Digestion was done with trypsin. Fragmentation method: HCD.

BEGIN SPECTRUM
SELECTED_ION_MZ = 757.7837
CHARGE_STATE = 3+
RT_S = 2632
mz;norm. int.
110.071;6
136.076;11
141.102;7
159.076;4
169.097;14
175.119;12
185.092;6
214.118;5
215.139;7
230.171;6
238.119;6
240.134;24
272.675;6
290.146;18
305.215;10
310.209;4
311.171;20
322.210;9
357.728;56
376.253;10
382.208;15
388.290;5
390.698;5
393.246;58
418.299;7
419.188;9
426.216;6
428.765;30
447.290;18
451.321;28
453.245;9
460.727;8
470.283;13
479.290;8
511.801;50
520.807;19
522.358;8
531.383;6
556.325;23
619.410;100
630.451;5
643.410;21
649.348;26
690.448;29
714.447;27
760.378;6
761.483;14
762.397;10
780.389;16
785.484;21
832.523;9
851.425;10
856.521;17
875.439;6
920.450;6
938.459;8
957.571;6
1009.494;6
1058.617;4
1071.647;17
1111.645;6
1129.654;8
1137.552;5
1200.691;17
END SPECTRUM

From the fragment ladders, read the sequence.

At charge 3+, a precursor m/z of 757.7837 gives a neutral mass of 2270.329 Da.

The y ladder begins at 19.018 (water plus a proton) and is read from the C-terminus:
y1 451.321: +432.303 = K(+304.21)
y2 522.358: +71.037 = A
y3 619.410: +97.052 = P
y4 690.448: +71.038 = A
y5 761.483: +71.035 = A
y6 832.523: +71.040 = A
y(n) 1071.647: +239.124 = an open gap
Subtracting the last y ion from MH+: 1199.69 = an open gap

b ions read from the N-terminal end; the starting point is a proton (1.007):
b1 376.253: +375.246 = A with the terminal +304.21
b2 447.290: +71.037 = A
b4 643.410: +196.120 = tentatively P + V, order unknown
b5 714.447: +71.037 = A
b6 785.484: +71.037 = A
b7 856.521: +71.037 = A
b8 957.571: +101.050 = T
b9 1058.617: +101.046 = T
b10 1129.654: +71.037 = A
b11 1200.691: +71.037 = A

Result: [TMTpro]-AA<gap 196.120>AAATTAA<gap 239.124>AAAPAK[TMTpro], incomplete where a mass is shown.

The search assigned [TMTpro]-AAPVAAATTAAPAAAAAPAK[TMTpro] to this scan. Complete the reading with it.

196.120 = PV (calculated 196.121)
239.124 = PAA (calculated 239.127)
Its calculated mass is 2270.324 Da, and the precursor gives 2270.329.

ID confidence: near certain
Fragment ions: 619.410 [y3] | 690.448 [y4] | 451.321 [y1] | 714.447 [b5] | 240.134 [int. AAP] | 643.410 [b4] | 785.484 [b6] | 311.171 [int. AAPA] | 447.290 [b2] | 1200.691 [b11] | 856.521 [b7] | 1071.647 [y9] | 382.208 [int. PAAAA] | 761.483 [y5] | 376.253 [b1] | 305.215 [tag ion] | 453.245 [int. PAAAAA] | 832.523 [y6] | 522.358 [y2] | 479.290 [y8-17^2+] | 1129.654 [b10] | 1111.645 [b10-18] | 957.571 [b8] | 214.118 [int. AAA] | 1058.617 [b9] | 310.209 [y3^2+]